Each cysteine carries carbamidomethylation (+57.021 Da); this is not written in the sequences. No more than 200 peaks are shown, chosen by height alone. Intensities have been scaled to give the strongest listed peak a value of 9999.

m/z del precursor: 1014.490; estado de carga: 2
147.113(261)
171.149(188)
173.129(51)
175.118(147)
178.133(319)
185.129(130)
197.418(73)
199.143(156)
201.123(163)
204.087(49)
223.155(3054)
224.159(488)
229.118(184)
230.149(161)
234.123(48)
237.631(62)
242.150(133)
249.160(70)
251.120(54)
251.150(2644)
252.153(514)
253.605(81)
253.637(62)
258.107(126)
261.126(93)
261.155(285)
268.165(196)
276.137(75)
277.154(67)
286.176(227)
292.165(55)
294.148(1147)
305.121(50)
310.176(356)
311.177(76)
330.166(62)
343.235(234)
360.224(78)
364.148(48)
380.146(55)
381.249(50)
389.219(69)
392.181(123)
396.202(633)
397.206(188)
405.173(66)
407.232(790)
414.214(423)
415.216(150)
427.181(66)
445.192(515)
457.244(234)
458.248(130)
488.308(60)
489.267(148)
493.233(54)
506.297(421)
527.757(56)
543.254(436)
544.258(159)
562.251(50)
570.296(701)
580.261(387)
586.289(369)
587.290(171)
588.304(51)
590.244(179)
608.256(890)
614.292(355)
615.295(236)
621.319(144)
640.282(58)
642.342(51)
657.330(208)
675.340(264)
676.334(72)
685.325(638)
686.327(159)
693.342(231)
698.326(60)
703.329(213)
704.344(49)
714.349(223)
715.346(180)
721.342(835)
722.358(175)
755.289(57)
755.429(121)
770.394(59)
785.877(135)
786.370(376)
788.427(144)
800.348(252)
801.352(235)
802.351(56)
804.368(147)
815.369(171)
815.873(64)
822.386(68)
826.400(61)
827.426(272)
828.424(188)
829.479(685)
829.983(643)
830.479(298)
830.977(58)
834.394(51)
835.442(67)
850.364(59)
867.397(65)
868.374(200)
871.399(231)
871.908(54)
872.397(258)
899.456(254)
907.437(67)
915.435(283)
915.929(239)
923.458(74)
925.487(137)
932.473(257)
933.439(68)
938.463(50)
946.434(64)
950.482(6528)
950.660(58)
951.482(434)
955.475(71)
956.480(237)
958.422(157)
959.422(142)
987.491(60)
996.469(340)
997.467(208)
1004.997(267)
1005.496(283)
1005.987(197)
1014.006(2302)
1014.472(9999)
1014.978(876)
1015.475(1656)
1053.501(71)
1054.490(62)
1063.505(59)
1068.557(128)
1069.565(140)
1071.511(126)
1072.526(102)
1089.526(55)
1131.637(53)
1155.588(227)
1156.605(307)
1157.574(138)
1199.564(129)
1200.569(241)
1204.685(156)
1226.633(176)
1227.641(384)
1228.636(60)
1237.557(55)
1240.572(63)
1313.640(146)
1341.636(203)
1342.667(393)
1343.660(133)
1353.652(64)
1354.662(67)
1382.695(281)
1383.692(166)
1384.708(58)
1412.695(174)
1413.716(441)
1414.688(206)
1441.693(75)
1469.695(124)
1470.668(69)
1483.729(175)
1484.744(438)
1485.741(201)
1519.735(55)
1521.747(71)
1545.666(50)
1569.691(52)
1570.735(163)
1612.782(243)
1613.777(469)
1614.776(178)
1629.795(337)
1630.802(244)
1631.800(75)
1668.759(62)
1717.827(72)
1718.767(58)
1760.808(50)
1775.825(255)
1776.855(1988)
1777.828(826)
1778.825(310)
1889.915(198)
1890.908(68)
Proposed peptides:
1) VVSLCDDNSLHLWEVNK (confidence 0.90)
Modifications: only the fixed ones; Calculated mass: 2026.9782 Da; Bond coverage: 12 of 16; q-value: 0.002
Assigned peaks:
ion	m/z
y1	147.11
a2	171.15
b2	199.14
y2	261.16
b3-H2O	268.17
b3	286.18
y3	360.22
b4-H2O	381.25
y4	489.27
y5-H2O	657.33
y5	675.34
y6	788.43
y13^2+	815.37
y13^2+ isotope	815.87
y15^2+	915.44
y15^2+ isotope	915.93
y7	925.49
b11	1240.57
b12	1353.65
y11	1354.66
y12	1469.70
b14	1668.76

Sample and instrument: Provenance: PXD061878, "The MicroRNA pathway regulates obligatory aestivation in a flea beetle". The biological material was derived from Psylliodes chrysocephalus. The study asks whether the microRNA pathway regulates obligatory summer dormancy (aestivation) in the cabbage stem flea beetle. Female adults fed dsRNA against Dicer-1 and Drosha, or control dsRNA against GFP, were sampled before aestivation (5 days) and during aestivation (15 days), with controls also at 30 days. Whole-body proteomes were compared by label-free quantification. Recorded for this sample: material: whole body, adult females (pool of 4). Digestion enzyme: trypsin. The spectra come from Q Exactive, and fragmentation was by HCD.